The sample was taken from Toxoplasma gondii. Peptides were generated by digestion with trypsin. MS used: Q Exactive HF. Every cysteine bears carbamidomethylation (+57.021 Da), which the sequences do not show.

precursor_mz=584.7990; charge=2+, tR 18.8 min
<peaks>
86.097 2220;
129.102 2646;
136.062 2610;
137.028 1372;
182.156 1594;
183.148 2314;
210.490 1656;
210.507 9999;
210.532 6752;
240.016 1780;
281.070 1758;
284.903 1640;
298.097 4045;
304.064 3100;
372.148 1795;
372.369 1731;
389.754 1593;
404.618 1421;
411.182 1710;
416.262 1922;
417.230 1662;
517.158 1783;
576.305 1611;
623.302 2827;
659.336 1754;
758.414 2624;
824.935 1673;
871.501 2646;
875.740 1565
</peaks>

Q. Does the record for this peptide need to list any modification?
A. No, there is none to report.

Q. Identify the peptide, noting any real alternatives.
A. CHLVQDLQR
Conf.: 99%

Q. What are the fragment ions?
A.
ion	m/z
b2	298.097
y7	871.501
y6	758.414
imm(L/I)	86.097
y3	416.262
b3	411.182

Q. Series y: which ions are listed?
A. y3, y6 and y7.

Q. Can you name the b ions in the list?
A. b2 and b3.

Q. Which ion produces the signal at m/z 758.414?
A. Ion: y6. m/z: 758.414. Corresponds to the last 6 residues (VQDLQR), charge 1+.